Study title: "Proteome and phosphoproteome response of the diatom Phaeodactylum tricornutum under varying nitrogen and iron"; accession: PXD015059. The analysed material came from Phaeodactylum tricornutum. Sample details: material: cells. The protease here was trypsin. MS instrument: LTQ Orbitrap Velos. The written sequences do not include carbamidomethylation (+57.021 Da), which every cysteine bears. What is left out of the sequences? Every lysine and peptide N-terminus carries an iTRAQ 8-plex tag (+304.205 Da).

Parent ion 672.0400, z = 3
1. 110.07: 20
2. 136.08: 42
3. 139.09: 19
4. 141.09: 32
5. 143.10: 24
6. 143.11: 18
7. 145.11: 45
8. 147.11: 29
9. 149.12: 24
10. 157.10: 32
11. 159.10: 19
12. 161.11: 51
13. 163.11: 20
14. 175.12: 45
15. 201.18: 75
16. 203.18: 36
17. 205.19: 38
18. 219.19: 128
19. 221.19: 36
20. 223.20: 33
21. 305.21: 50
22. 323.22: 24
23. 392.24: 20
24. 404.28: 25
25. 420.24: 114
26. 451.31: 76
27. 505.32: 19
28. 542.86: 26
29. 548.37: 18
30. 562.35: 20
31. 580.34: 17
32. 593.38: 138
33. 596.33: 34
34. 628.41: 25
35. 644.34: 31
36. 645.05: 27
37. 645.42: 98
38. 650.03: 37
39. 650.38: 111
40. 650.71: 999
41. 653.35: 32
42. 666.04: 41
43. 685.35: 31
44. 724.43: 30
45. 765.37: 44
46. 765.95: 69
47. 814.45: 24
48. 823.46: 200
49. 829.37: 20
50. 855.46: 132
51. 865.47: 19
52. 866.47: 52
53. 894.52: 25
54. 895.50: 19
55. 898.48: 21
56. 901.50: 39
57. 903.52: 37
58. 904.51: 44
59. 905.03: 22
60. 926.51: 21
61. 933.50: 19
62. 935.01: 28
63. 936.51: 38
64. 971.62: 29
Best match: DM(ox)FDTIGIRPPK
Match probability: 0.90
Competing matches: -
Mods: oxidation on M2
Monoisotopic mass: 2013.1179 Da
Precursor mass error: -9.8 ppm
Explained intensity: 47%
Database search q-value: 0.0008
Annotation: y_1+ +K (451.31); y_2+ +P (548.37); y_3+ +P (645.42); y_3++ (323.22); y_6+ +GIR (971.62); y_7++ +I (542.86); y_8++ +T (593.38); y_10++ +FD (724.43); b_1+ +D (420.24); b_4+ +M(ox)FD (829.37); b_9++ (685.35); b_4-CH4SO+ (765.37); a_1+ (392.24); precursor-CH4SO+++ (650.71); precursor-H2O+++ (666.04); tag ion (305.21)